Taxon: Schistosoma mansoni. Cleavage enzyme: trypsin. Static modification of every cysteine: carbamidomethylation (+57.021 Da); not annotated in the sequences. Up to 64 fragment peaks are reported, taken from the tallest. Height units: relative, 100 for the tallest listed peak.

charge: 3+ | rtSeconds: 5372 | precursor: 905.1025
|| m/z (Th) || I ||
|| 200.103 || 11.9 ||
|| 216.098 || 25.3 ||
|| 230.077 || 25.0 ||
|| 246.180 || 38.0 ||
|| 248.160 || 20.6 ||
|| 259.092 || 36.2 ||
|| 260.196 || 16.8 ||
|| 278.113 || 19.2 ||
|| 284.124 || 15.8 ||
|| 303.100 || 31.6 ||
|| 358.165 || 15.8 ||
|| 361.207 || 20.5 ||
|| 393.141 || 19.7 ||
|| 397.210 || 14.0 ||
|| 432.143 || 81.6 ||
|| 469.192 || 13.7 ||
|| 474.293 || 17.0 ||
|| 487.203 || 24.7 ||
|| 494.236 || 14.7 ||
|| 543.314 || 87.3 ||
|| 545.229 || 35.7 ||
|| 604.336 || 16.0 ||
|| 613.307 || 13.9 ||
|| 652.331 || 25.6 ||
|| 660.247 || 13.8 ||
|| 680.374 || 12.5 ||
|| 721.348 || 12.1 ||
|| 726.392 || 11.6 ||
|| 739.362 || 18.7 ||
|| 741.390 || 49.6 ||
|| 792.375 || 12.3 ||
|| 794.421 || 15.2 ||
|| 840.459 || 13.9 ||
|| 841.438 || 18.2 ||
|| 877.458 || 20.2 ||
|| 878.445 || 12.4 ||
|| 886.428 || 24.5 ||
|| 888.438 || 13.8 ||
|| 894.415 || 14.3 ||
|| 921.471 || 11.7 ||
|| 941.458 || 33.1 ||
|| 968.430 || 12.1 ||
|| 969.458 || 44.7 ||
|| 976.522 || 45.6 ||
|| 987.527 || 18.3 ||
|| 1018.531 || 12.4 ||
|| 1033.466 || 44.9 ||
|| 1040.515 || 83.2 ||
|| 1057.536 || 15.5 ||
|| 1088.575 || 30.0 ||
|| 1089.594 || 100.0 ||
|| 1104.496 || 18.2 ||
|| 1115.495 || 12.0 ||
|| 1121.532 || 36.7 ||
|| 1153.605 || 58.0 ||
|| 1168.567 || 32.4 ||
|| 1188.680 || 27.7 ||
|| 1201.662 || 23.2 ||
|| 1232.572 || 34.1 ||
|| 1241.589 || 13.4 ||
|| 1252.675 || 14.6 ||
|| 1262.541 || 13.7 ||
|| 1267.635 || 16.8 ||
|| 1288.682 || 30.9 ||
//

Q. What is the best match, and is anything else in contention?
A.
- NDPPKEAESFM[Oxidation]AQVIVM[Oxidation]NHPGEIK, 99%

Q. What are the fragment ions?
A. {"230.077": "b(2)", "260.196": "y(2)", "284.124": "internal PGE", "397.210": "internal PGEI", "543.314": "y(5)", "652.331": "internal PPKEAE", "680.374": "y(6)", "726.392": "y(13)²⁺", "794.421": "y(7)", "877.458": "y(8)-CH4SO", "941.458": "y(8)", "968.430": "b(9)", "976.522": "y(9)-CH4SO", "1040.515": "y(9)", "1115.495": "b(10)", "1153.605": "y(10)", "1188.680": "y(11)-CH4SO", "1252.675": "y(11)", "1262.541": "b(11)"}

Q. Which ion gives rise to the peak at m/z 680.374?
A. You are looking at y(6) at m/z 680.374, which corresponds to the last 6 residues (HPGEIK), charge 1+.